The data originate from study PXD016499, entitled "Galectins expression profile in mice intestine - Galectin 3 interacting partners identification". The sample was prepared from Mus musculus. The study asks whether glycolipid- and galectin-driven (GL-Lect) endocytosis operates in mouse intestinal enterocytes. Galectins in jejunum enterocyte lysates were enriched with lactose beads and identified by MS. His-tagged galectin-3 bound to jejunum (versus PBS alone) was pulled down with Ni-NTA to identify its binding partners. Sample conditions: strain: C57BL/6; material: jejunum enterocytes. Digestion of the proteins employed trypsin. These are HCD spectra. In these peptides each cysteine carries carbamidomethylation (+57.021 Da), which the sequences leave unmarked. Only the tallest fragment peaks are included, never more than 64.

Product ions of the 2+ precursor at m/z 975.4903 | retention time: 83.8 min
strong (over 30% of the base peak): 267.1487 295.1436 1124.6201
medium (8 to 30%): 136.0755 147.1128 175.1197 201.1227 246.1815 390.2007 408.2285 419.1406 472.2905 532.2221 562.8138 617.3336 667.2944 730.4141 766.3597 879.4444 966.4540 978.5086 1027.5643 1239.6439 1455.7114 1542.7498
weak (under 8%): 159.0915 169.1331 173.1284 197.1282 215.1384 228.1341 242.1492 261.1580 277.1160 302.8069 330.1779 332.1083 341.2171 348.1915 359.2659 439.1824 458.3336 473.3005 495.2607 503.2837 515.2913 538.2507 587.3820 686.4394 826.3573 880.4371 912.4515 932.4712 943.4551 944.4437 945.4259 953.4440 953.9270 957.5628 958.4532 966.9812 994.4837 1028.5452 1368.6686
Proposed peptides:
* FFLSSEDPPEDVEVIVK, 99%
Chemical formula: C90H136N18O30 | Calculated monoisotopic mass: 1948.9670 Da | Precursor mass error: -0.5 ppm | Explained intensity: 63% | Cleavages seen: 12 of 16 | Protein: Apoptotic protease-activating factor 1 (Apaf1, O88879) | Location: 786-802 | Organism: Mus musculus | Measured neutral mass: 1948.966 Da
Assignments: y1 at 147.11, int. LS-CO at 173.13, int. LS at 201.12, y2 at 246.18, int. FL at 261.16, a2 at 267.15, b2 at 295.14, int. SED at 332.11, int. FLS at 348.19, y3 at 359.27, b3 at 408.23, int. SSED at 419.14, int. EDPP at 439.18, y4 at 458.33, b4 at 495.26, int. PPEDV at 538.25, y10^2 at 562.81, y5 at 587.38, int. PPEDVE at 667.29, y6 at 686.44, b7 at 826.36, parent-NH3^2 at 966.98, y9 at 1027.56, y10 at 1124.62, y11 at 1239.64, y13 at 1455.71, y14 at 1542.75